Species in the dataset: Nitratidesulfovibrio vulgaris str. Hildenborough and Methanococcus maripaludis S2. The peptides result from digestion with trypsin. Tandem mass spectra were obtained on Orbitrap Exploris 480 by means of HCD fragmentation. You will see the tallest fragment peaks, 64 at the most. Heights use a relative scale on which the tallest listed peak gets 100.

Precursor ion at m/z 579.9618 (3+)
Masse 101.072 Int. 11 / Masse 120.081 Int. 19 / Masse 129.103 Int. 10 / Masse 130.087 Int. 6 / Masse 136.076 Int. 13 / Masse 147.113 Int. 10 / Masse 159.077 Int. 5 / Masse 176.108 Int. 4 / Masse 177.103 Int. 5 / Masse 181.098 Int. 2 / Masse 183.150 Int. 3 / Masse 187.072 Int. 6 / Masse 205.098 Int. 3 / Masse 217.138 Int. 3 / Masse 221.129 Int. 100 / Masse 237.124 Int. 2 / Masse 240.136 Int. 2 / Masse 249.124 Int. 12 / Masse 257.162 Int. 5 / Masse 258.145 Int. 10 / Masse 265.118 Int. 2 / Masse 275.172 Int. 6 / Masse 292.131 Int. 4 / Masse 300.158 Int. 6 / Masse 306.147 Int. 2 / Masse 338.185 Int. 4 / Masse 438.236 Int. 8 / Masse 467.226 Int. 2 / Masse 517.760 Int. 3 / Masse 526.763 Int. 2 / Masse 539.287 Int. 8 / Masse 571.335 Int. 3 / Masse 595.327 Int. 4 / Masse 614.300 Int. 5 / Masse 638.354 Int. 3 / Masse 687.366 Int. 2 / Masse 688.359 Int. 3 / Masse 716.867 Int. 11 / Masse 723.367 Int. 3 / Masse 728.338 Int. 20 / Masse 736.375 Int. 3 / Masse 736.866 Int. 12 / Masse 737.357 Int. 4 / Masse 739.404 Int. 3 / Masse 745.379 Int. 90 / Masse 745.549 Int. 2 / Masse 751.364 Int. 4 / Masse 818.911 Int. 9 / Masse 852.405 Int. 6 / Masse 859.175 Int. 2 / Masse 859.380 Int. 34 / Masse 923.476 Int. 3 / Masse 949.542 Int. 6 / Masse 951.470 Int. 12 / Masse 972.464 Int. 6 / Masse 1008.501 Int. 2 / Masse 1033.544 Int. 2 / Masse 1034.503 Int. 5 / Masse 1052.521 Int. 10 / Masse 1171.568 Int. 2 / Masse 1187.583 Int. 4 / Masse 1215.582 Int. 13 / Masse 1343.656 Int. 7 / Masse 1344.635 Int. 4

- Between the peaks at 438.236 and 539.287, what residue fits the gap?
  The spacing comes out at 101.051. That corresponds to threonine (T), residue mass 101.048.

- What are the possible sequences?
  {"TFGGADRFFTVTYQK": "99%"}

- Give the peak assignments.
  Imm-Q 101.072
Imm-F 120.081
y1-H2O 129.103
y1-NH3 130.087
Imm-Y 136.076
y1 147.113
int FG-CO 177.103
int FG 205.098
a2 221.129
int TY-CO 237.124
b2 249.124
y2-H2O 257.162
y2-NH3 258.145
int TY 265.118
y2 275.172
int YQ 292.131
b3 306.147
y3 438.236
y4 539.287
y9²⁺ 595.327
y5 638.354
y11²⁺ 688.359
y12²⁺ 716.867
y13-H2O²⁺ 736.375
y13-NH3²⁺ 736.866
y6 739.404
y13²⁺ 745.379
y14²⁺ 818.911
b8 852.405
y8 1033.544
Further peaks fit a co-eluting peptide: DAIMNFEYR (2+), giving b2 187.072, b3 300.158, y2 338.185, y3 467.226, y4 614.300, y5 728.338, y6 859.380, y7 972.464